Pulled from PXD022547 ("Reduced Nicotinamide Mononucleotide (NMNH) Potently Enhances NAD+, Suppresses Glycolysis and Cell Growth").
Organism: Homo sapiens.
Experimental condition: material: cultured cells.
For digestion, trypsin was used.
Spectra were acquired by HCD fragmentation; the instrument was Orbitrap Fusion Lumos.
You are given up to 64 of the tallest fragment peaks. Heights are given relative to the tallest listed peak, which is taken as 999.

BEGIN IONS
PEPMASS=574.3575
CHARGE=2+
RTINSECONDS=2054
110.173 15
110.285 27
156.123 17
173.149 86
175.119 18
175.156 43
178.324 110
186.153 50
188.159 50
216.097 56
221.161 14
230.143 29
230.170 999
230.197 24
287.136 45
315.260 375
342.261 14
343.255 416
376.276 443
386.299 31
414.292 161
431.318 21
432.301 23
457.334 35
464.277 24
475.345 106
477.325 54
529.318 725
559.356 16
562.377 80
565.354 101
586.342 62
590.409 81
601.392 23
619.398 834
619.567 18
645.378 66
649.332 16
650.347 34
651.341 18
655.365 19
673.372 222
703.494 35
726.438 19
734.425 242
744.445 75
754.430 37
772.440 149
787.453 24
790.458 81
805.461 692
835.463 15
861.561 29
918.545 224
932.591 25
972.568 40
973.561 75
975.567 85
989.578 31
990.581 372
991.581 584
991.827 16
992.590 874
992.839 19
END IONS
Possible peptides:
* [TMT6plex]-IADGSVK[TMT6plex]	near certain, 99%
Mods: a TMT 6/10/11-plex tag on the N-terminus and a TMT 6/10/11-plex tag on K7
Theoretical neutral mass: 1146.7014 Da
Precursor mass error: -0.8 ppm
Share of listed intensity explained: 63%
Bond coverage: 6 of 6
Neutral mass: 1146.700 Da
Assigned peaks:
cleaved tag 230.17
a1 315.26
b1 343.26
y1 376.28
a2 386.30
b2 414.29
y2-18 457.33
y2 475.35
b3 529.32
y3 562.38
precursor-18^2+ 565.35
b4 586.34
y4-18 601.39
y4 619.40
a5 645.38
b5-18 655.37
b5 673.37
y5 734.43
a6 744.45
b6-18 754.43
b6 772.44
y6-18 787.45
y6 805.46